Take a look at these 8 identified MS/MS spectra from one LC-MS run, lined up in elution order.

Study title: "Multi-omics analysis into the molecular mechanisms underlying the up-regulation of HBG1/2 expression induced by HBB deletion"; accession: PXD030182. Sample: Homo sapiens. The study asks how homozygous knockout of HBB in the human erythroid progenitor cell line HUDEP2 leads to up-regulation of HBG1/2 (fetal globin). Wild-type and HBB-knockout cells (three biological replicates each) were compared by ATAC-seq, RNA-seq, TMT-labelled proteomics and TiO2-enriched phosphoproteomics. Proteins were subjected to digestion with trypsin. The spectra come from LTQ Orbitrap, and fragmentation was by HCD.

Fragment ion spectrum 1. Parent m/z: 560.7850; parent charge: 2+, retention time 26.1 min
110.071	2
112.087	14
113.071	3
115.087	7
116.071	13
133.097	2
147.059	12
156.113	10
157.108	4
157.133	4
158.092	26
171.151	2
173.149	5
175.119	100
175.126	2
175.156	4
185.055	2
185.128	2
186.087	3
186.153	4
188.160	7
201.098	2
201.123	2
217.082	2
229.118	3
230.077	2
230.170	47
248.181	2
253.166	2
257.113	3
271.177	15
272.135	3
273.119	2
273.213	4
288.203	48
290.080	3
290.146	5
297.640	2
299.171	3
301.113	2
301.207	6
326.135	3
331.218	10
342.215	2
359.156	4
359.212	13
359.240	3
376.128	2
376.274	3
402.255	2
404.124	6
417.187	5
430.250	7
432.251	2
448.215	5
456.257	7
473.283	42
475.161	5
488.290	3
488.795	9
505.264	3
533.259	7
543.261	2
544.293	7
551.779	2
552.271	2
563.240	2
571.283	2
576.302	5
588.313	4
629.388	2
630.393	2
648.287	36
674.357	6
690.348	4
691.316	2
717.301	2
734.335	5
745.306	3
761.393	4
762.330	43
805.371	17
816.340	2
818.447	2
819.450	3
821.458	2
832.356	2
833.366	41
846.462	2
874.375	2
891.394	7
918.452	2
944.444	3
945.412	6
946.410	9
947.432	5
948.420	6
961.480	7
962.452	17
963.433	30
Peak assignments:
* 112.087 = R-NH3 immonium
* 157.108 = y1-H2O
* 157.133 = int(AL-CO)
* 158.092 = y1-NH3
* 175.119 = y1
* 185.128 = int(AL)
* 186.087 = int(NA)
* 230.077 = int(DN)
* 230.170 = cleaved tag
* 271.177 = y2-NH3
* 288.203 = y2
* 290.080 = int(C[+71.0371]D)
* 299.171 = int(NAL)
* 301.113 = int(DNA)
* 331.218 = a1
* 342.215 = y3-NH3
* 359.212 = b1
* 359.240 = y3
* 404.124 = int(C[+71.0371]DN)
* 456.257 = y4-NH3
* 473.283 = y4
* 475.161 = int(C[+71.0371]DNA)
* 505.264 = a2
* 533.259 = b2
* 551.779 = parent-H2O 2+
* 552.271 = parent-NH3 2+
* 571.283 = y5-NH3
* 588.313 = y5
* 648.287 = b3
* 734.335 = a4
* 745.306 = b4-NH3
* 762.330 = b4
* 805.371 = a5
* 816.340 = b5-NH3
* 833.366 = b5
Matches:
1) [+229.1629]-EC[+71.0371]DNALR: probable, 90%

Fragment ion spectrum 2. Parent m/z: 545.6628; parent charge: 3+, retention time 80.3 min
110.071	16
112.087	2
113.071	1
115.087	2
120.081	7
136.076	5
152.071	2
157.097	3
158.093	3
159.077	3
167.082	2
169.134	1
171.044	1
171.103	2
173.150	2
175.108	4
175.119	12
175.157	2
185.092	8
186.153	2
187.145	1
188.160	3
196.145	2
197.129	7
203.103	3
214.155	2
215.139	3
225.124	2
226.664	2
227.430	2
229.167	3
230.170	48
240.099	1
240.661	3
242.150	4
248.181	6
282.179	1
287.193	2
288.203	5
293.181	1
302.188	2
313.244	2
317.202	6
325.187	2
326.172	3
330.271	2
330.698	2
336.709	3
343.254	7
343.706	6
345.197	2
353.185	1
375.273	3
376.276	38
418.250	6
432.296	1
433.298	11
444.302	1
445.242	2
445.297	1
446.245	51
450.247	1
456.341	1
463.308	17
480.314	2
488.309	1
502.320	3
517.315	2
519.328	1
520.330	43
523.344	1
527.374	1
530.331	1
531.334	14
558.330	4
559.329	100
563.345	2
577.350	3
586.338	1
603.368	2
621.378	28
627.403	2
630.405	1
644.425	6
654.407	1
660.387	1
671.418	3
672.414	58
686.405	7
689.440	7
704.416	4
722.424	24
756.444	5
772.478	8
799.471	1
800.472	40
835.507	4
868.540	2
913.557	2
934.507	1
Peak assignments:
* 159.077 = int(TG)
* 175.108 = int(TT-CO)
* 185.092 = int(TT-H2O)
* 187.145 = int(IT-CO)
* 197.129 = int(IT-H2O)
* 203.103 = int(TT)
* 214.155 = int(IQ-CO)
* 215.139 = int(IT)
* 230.170 = cleaved tag
* 242.150 = int(IQ)
* 302.188 = y4-H2O 2+
* 317.202 = b1
* 376.276 = y1
* 445.297 = y2-H2O
* 446.245 = b2
* 463.308 = y2
* 502.320 = y3-H2O
* 520.330 = y3
* 531.334 = a3
* 559.329 = b3
* 603.368 = y4-H2O
* 621.378 = y4
* 654.407 = b4-H2O
* 672.414 = b4
* 704.416 = y5-H2O
* 722.424 = y5
* 772.478 = a5
* 800.472 = b5
* 835.507 = y6
* 913.557 = b6
Matches:
1) (tmt)-SEIIQITTGSK(tmt): secure, 99%
Modifications: a TMT 6/10/11-plex tag on the N-terminus and a TMT 6/10/11-plex tag on K11
Explained intensity: 71%
Backbone bonds with an ion: 10 of 10
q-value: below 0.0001
Source protein: DNA repair protein RAD51 homolog 1 (RAD51, Q06609)
Taxon: Homo sapiens

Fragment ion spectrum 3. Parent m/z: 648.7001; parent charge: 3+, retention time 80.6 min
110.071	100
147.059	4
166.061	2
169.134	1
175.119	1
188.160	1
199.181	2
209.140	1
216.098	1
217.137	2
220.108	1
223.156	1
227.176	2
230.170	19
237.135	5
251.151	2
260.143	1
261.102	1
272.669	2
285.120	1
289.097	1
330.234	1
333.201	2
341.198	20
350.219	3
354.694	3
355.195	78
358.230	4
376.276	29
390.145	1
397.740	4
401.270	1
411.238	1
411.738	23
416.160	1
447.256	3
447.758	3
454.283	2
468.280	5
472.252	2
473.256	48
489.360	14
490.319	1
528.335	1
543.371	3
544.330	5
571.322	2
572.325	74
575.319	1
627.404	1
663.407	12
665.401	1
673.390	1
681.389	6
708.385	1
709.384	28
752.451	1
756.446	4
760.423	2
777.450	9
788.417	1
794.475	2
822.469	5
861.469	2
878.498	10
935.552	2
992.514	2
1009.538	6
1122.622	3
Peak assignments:
* 110.071 = H immonium
* 199.181 = int(LL-CO)
* 209.140 = int(VH-CO)
* 216.098 = int(TN)
* 223.156 = int(HL-CO)
* 227.176 = int(LL)
* 230.170 = cleaved tag
* 237.135 = int(VH)
* 251.151 = int(HL)
* 261.102 = int(NC[+71.0371]-CO)
* 289.097 = int(NC[+71.0371])
* 330.234 = a1
* 350.219 = int(VHL)
* 355.195 = b4 2+
* 358.230 = b1
* 376.276 = y1
* 390.145 = int(TNC[+71.0371])
* 411.738 = b5 2+
* 468.280 = b6 2+
* 473.256 = b2
* 489.360 = y2
* 544.330 = a3
* 572.325 = b3
* 575.319 = b8-H2O 2+
* 663.407 = y3
* 681.389 = a4
* 709.384 = b4
* 760.423 = y4-NH3
* 777.450 = y4
* 794.475 = a5
* 822.469 = b5
* 861.469 = y5-NH3
* 878.498 = y5
* 935.552 = b6
* 992.514 = y6-NH3
* 1009.538 = y6
* 1122.622 = y7
Matches:
1) [+229.1629]-QDVHLLMTNC[+71.0371]IK[+229.1629]: probable, 90%
Source protein: AP-1 complex subunit gamma-1 (AP1G1, O43747)
Taxon: Homo sapiens
Likely interfering peptide: (tmt)-QIGVEHVVVYVNK(tmt), 3+, precursor 648.06. Ions: y2 490.319, b3 528.335, b4 627.404, y4 752.451, b5 756.446

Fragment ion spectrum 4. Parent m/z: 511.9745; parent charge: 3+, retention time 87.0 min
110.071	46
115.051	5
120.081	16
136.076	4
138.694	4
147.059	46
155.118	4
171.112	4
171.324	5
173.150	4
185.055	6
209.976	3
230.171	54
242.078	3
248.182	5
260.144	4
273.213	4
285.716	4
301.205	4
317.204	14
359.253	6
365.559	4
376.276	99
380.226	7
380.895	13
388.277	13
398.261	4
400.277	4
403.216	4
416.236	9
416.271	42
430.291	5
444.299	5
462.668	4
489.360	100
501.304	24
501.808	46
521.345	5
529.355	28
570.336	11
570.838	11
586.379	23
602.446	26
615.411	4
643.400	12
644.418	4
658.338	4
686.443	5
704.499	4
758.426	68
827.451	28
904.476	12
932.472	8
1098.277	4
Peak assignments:
* 115.051 = int(GG)
* 171.112 = int(LG)
* 230.171 = cleaved tag
* 317.204 = b1
* 359.253 = y1-NH3
* 376.276 = y1
* 388.277 = a2
* 398.261 = b2-H2O
* 416.271 = b2
* 489.360 = y2
* 529.355 = b3
* 586.379 = b4
* 602.446 = y3
* 643.400 = b5
* 758.426 = b6
* 904.476 = a7
* 932.472 = b7
Matches:
1) [+229.1629]-SVLGGDC[+71.0371]LLK[+229.1629]: probable, 90%
Source protein: Tyrosine-protein kinase CSK (CSK, P41240)
Taxon: Homo sapiens

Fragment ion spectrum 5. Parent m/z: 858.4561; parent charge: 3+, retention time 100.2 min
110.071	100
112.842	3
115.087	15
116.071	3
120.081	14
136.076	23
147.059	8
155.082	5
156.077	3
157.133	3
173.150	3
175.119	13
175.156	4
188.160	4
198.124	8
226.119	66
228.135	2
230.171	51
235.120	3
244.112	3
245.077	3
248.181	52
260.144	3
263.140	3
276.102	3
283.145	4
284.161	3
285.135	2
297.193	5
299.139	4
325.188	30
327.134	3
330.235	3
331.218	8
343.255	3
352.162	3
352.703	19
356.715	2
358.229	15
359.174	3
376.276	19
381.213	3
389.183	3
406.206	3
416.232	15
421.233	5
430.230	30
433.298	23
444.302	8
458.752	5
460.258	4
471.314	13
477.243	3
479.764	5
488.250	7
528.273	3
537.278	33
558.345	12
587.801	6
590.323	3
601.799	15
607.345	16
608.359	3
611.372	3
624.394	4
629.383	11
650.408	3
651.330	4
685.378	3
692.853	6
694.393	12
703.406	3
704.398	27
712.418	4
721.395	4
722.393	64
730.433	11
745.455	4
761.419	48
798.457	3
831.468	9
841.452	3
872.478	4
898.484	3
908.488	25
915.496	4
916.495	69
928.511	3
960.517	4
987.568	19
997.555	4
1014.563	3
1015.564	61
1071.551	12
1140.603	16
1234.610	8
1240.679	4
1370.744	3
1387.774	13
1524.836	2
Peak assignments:
* 120.081 = F immonium
* 136.076 = Y immonium
* 230.171 = cleaved tag
* 325.188 = int(VPQ)
* 330.235 = a1
* 352.703 = y4 2+
* 358.229 = b1
* 376.276 = y1
* 381.213 = y5 2+
* 433.298 = y2
* 471.314 = b2
* 488.250 = int(PQVY)
* 558.345 = b3
* 590.323 = y3-NH3
* 607.345 = y3
* 611.372 = b4-H2O
* 629.383 = b4
* 704.398 = y4
* 712.418 = b5-H2O
* 730.433 = b5
* 761.419 = y5
* 898.484 = b7-H2O
* 908.488 = y6
* 916.495 = b7
* 987.568 = a8
* 997.555 = b8-H2O
* 1015.564 = b8
* 1071.551 = y7
* 1234.610 = y8
* 1240.679 = b10
Matches:
1) [+229.1629]-QLSATEGVPQVYYFGPC[+71.0371]GK[+229.1629]: probable, 90%
Source protein: Casein kinase I isoform gamma-2 (CSNK1G2, P78368)
Taxon: Homo sapiens

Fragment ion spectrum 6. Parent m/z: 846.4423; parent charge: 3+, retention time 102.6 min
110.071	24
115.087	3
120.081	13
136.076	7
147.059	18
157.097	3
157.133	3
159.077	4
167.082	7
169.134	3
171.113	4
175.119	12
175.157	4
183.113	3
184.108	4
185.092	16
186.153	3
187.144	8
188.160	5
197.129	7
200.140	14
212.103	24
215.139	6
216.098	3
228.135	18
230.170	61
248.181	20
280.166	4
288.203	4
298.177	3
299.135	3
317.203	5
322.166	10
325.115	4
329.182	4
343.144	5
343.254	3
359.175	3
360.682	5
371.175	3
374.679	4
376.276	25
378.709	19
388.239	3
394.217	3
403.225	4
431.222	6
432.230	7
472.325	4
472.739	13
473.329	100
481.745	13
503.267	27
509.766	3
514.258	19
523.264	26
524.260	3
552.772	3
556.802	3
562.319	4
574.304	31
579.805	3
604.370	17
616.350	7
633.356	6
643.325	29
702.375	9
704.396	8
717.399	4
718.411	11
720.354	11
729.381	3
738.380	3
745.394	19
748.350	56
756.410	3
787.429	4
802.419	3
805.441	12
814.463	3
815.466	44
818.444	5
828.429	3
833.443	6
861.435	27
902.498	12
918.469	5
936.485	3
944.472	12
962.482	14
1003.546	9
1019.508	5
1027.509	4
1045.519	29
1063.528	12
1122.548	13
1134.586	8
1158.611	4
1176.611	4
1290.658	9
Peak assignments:
* 157.097 = int(SP-CO)
* 167.082 = int(SP-H2O)
* 184.108 = int(PN-CO)
* 185.092 = int(SP)
* 187.144 = int(LT-CO)
* 197.129 = int(LT-H2O)
* 200.140 = int(IN-CO)
* 212.103 = int(PN)
* 215.139 = int(LT)
* 228.135 = int(IN)
* 230.170 = cleaved tag
* 299.135 = int(SPN)
* 317.203 = b1
* 329.182 = int(TIN)
* 343.144 = int(PNM)
* 359.175 = int(AC[+71.0371]L)
* 376.276 = y1
* 388.239 = b2
* 473.329 = y2
* 503.267 = b3
* 574.304 = b4
* 604.370 = y3
* 718.411 = y4
* 720.354 = a5
* 748.350 = b5
* 815.466 = y5
* 833.443 = a6
* 861.435 = b6
* 902.498 = y6
* 944.472 = b7-H2O
* 962.482 = b7
* 1003.546 = y7
* 1045.519 = b8-H2O
* 1063.528 = b8
* 1134.586 = y8
* 1158.611 = b9-H2O
* 1176.611 = b9
* 1290.658 = b10
Matches:
1) [+229.1629]-SADAC[+71.0371]LTTINIMTSPNMPK[+229.1629]: probable, 90%
Source protein: Nipped-B-like protein (NIPBL, Q6KC79)
Taxon: Homo sapiens

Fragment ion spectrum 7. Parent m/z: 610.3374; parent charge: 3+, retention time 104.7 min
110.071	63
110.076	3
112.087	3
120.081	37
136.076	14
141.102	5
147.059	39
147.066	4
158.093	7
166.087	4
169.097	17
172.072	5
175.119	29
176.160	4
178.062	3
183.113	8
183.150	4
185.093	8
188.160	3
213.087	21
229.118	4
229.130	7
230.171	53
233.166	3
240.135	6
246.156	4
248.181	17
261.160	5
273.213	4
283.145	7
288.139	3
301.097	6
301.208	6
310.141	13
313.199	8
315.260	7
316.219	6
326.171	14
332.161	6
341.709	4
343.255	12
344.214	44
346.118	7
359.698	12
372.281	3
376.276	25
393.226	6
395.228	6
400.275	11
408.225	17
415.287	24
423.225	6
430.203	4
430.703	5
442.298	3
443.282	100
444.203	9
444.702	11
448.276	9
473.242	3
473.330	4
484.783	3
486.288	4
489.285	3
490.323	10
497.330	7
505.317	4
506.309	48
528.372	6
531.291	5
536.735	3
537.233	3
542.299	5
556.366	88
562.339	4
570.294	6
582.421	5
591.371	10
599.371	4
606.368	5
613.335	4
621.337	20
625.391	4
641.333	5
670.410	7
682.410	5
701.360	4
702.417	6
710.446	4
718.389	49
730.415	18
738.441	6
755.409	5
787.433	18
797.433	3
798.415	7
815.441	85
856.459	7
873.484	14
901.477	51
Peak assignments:
* 112.087 = R-NH3 immonium
* 120.081 = F immonium
* 158.093 = y1-NH3
* 172.072 = int(GN)
* 175.119 = y1
* 185.093 = int(PD-CO)
* 213.087 = int(PD)
* 229.118 = int(DL)
* 229.130 = y2-NH3
* 230.171 = cleaved tag
* 233.166 = int(LF-CO)
* 246.156 = y2
* 261.160 = int(LF)
* 288.139 = int(LC[+71.0371])
* 310.141 = int(PPD)
* 316.219 = a1
* 326.171 = int(PDL)
* 344.214 = b1
* 346.118 = int(C[+71.0371]GN)
* 359.698 = y6 2+
* 393.226 = y3
* 408.225 = y7 2+
* 415.287 = a2
* 423.225 = int(IPPD)
* 443.282 = b2
* 473.242 = int(PDLF)
* 489.285 = y4-NH3
* 506.309 = y4
* 528.372 = a3
* 556.366 = b3
* 570.294 = int(PPDLF)
* 621.337 = y5
* 641.333 = int(PPDLFA)
* 701.360 = y6-NH3
* 702.417 = a4
* 718.389 = y6
* 730.415 = b4
* 787.433 = b5
* 797.433 = y7-H2O
* 798.415 = y7-NH3
* 815.441 = y7
* 873.484 = a6
* 901.477 = b6
Matches:
1) [+229.1629]-NVLC[+71.0371]GNIPPDLFAR: probable, 90%
Source protein: Transcription elongation factor A protein 1 (TCEA1, P23193)
Taxon: Homo sapiens

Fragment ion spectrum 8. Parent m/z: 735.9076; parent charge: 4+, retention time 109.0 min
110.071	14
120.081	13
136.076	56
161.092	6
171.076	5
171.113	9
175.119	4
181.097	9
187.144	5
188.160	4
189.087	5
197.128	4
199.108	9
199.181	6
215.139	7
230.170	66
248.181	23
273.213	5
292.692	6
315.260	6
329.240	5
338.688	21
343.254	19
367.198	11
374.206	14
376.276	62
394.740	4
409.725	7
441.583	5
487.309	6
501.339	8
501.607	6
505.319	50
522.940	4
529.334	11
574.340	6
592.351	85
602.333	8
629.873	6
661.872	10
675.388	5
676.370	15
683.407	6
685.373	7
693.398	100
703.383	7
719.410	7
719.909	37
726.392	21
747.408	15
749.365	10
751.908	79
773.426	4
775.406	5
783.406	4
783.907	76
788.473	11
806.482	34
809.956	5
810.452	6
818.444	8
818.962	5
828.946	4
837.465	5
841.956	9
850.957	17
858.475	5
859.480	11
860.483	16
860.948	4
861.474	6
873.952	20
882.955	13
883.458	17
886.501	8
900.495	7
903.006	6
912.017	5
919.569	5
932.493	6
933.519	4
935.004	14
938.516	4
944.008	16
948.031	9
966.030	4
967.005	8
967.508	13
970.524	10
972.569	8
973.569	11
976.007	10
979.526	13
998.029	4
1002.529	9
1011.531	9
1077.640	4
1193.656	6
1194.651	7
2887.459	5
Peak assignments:
* 161.092 = int(TS-CO)
* 171.076 = int(TS-H2O)
* 171.113 = int(PT-CO)
* 181.097 = int(PT-H2O)
* 187.144 = int(LT-CO)
* 189.087 = int(TS)
* 197.128 = int(LT-H2O)
* 199.108 = int(PT)
* 215.139 = int(LT)
* 230.170 = cleaved tag
* 315.260 = a1
* 338.688 = y4-NH3 2+
* 343.254 = b1
* 376.276 = y1
* 394.740 = y5-H2O 2+
* 487.309 = y2-H2O
* 501.339 = a2
* 505.319 = y2
* 529.334 = b2
* 574.340 = y3-H2O
* 592.351 = y3
* 602.333 = int(K(tmt)ED)
* 661.872 = b7 2+
* 675.388 = y4-H2O
* 676.370 = b3
* 683.407 = b4-CH4SO
* 693.398 = y4
* 719.410 = a4
* 719.909 = parent-CH4SO 4+
* 726.392 = b8 2+
* 747.408 = b4
* 783.907 = b9 2+
* 788.473 = y5-H2O
* 806.482 = y5
* 818.444 = b5
* 873.952 = b11-H2O 2+
* 882.955 = b11 2+
* 883.458 = b11 2+ isotope
* 919.569 = y6
* 932.493 = b12 2+
* 967.005 = b13-H2O 2+
* 967.508 = b13-H2O 2+ isotope
* 973.569 = y7-NH3
* 976.007 = b13 2+
* 1002.529 = b14-H2O 2+
* 1011.531 = b14 2+
* 1077.640 = y8
Matches:
1) (tmt)-LWM(ox)AAM(ox)K(tmt)EDPTVSALLTSEK(tmt): secure, 99%
Modifications: a TMT 6/10/11-plex tag on the N-terminus, oxidation on M3, oxidation on M6, a TMT 6/10/11-plex tag on K7 and a TMT 6/10/11-plex tag on K20
Explained intensity: 62%
Backbone bonds with an ion: 17 of 19
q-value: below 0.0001
Source protein: Glutathione S-transferase omega-1 (GSTO1, P78417)
Taxon: Homo sapiens